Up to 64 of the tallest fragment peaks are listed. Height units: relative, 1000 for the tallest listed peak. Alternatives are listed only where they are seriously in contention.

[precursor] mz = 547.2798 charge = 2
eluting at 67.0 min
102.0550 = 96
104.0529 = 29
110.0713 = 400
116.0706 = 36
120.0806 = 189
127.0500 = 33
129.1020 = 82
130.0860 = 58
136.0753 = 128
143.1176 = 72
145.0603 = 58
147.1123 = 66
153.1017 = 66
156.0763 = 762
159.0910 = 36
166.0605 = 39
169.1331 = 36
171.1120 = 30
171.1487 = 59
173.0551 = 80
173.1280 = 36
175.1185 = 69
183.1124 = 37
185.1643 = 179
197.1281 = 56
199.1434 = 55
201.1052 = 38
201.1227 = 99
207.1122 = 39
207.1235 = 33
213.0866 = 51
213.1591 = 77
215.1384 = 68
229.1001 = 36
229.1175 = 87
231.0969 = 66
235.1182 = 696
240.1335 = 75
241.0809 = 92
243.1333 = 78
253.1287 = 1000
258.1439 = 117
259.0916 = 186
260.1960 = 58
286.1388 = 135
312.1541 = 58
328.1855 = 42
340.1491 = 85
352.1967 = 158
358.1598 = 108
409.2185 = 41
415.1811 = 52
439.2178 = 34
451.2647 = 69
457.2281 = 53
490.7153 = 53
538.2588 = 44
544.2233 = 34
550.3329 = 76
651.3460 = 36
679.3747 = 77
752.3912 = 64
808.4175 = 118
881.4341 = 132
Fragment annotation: y1 +H 156.0763, y2 +P 253.1287, y3 +V 352.1967, y4 +V 451.2647, y5 +V 550.3329, y6 +E 679.3747, y7 +E 808.4175, b2 +DG 173.0551, b3 +I 286.1388, b4 +E 415.1811, b5 +E 544.2233, y2-H2O 235.1182, a2 145.0603, a3 258.1439, int GI-CO 143.1176, int VP-CO 169.1331, int GI 171.1120, int VV-CO 171.1487, int VP 197.1281, int VV 199.1434, int EV-CO 201.1227, int IE-CO 215.1384, int EV 229.1175, int EE-CO 231.0969, int EE-H2O 241.0809, int IE 243.1333, int EE 259.0916, int EVV 328.1855, int EEV-H2O 340.1491, int EEV 358.1598, int EEVV 457.2281, imm. E 102.0550, imm. H 110.0713
ID: DGIEEVVVPH
Certainty: 99%
Modifications: none
Formula: C48H76N12O17
Calculated mass: 1092.5451 Da
Precursor error: -0.1 ppm
Organism: Brugia malayi
Termini: one end was not made by the enzyme
Residues the ladder does not order: D1-G2

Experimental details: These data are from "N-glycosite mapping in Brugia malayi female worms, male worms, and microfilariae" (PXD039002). The sample material stems from Brugia malayi. Sample details: material: microfilariae; time: microfilariae; treatment: PNGase F deglycosylation in 18O water; extract: total tryptic peptides (no enrichment). Digestion enzyme: trypsin. Peptides were fragmented with HCD and the spectra were recorded on Q Exactive.